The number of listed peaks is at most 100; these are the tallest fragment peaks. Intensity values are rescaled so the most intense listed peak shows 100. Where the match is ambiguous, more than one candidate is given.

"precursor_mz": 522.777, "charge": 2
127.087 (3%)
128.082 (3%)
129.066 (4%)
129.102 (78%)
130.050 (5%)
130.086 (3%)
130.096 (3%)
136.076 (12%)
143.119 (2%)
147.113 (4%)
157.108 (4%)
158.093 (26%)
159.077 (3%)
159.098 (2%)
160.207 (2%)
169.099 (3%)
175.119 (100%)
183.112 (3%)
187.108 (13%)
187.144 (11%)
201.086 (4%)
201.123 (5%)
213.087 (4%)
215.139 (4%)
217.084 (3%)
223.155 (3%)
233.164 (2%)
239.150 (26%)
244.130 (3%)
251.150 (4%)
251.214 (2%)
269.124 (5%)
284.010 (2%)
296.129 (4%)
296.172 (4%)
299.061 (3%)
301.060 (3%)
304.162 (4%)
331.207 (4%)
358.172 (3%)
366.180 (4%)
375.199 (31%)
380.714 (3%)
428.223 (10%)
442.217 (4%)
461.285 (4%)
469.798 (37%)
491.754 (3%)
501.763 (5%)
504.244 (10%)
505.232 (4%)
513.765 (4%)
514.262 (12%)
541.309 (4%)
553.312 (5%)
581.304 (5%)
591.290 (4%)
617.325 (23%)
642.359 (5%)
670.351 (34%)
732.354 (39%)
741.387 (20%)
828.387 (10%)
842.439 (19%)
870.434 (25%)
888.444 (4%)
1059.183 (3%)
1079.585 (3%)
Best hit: [+57.0215]-VRDLEAER
Chance of being right: 80%
Neutral mass: 1043.539 Da
Peaks accounted for:
m/z 175.119: y1 +R
m/z 304.162: y2 +E
m/z 375.199: y3 +A
m/z 504.244: y4 +E
m/z 617.325: y5 +L
m/z 732.354: y6 +D
m/z 888.444: y7 +R
m/z 428.223: b3 +[+57.0215]-VRD
m/z 541.309: b4 +L
m/z 670.351: b5 +E
m/z 741.387: b6 +A
m/z 870.434: b7 +E
m/z 157.108: y1-H2O
m/z 158.093: y1-NH3
m/z 358.172: y3-NH3
m/z 296.172: b2-NH3
m/z 129.102: a1
m/z 642.359: a5
m/z 842.439: a7
m/z 513.765: precursor-H2O(2+)
m/z 514.262: precursor-NH3(2+)
m/z 201.086: EA internal
m/z 159.098: y1-NH3+i

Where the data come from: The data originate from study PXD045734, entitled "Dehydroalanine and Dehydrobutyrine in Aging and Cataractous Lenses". The sample analysed here came from Homo sapiens. Experimental condition: material: lens fiber cells; extract: urea-insoluble fraction; lens region: cortex. Peptides were generated by digestion with trypsin. Instrument = Q Exactive; fragmentation = HCD.